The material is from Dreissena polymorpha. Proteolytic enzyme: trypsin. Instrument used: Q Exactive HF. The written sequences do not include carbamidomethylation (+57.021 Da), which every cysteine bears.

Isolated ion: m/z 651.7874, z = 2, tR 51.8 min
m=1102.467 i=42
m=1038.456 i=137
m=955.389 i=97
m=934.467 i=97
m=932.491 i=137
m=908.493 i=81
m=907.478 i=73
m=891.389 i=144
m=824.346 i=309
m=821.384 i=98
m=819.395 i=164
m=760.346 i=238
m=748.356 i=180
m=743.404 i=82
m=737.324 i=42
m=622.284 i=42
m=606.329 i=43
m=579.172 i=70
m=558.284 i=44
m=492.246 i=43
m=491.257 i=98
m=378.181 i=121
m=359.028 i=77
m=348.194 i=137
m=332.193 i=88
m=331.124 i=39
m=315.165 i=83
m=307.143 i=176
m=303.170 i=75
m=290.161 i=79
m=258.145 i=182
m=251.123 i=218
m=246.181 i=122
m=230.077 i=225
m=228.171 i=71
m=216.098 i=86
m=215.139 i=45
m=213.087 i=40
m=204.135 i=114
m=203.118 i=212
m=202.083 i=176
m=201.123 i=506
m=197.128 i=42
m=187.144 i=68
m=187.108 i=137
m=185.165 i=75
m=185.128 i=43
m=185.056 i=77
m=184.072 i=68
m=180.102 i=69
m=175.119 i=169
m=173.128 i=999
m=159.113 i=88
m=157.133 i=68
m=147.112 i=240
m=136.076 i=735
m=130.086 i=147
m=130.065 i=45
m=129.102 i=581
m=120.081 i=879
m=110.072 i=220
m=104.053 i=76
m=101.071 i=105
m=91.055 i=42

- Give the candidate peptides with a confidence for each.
  SLFMSDM(ox)NDVK
Confidence: almost certain, 99%

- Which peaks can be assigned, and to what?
  imm M 104.053, imm F 120.081, y1-H2O 129.102, y1-NH3 130.086, y1 147.112, a2 173.128, b2 201.123, y2-H2O 228.171, y2 246.181, b3 348.194, y5 622.284, y6 737.324, y7-CH4SO 760.346, y7 824.346, y8-CH4SO 891.389, y8 955.389, y9-CH4SO 1038.456, y9 1102.467

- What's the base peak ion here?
  m/z 173.128 corresponds to a2, i.e. the first 2 residues (SL), charge 1+, minus CO.

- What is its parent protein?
  Uncharacterized protein (DPMN_154730, A0A9D4FLN7), residues 410 to 420.

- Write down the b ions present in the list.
  b2 and b3.